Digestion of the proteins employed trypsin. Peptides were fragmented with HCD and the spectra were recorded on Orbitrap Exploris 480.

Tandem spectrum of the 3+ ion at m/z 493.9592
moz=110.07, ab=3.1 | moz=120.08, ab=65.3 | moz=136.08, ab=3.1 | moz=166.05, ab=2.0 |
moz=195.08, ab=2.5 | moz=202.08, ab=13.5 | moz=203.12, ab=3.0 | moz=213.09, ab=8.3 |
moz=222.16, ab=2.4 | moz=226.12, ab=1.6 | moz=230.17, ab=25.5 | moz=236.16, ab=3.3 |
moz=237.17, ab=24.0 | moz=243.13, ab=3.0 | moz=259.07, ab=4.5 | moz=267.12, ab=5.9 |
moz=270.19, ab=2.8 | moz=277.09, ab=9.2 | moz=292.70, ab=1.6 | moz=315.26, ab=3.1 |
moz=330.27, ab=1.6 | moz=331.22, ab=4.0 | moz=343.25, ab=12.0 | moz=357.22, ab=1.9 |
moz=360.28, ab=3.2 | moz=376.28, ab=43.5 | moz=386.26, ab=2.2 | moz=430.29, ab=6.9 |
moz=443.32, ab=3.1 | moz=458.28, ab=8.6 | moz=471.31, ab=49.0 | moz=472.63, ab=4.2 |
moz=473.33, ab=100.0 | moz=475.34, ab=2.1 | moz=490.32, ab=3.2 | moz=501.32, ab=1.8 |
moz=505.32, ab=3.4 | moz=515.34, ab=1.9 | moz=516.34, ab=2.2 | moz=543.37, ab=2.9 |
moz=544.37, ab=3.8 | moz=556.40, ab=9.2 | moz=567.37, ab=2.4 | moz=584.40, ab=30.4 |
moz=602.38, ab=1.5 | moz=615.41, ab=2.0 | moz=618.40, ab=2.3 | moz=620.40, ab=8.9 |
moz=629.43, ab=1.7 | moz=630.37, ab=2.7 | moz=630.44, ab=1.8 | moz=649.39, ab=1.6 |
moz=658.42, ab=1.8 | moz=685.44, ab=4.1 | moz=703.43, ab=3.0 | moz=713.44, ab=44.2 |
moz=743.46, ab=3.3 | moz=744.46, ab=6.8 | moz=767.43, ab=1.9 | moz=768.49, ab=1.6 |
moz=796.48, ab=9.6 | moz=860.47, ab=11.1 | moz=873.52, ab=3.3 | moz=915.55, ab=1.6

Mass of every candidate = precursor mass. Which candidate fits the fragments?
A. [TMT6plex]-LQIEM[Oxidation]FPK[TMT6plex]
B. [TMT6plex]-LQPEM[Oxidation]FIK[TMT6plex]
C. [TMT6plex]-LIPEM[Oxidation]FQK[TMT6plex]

Answer A: [TMT6plex]-LQIEM[Oxidation]FPK[TMT6plex].

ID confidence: firm, 99%
Peak labels:
Imm-F: 120.08
whole tag: 230.17
y_2(2+): 237.17
internal-IE: 243.13
internal-EM[Oxidation]-18: 259.07
internal-EM[Oxidation]: 277.09
a_1: 315.26
b_1: 343.25
y_1: 376.28
a_2: 443.32
b_2: 471.31
precursor-64(3+): 472.63
y_2: 473.33
a_3: 556.40
b_3-17: 567.37
b_3: 584.40
y_3: 620.40
a_4: 685.44
y_4-64: 703.43
b_4: 713.44
y_4: 767.43
b_5-64: 796.48
b_5: 860.47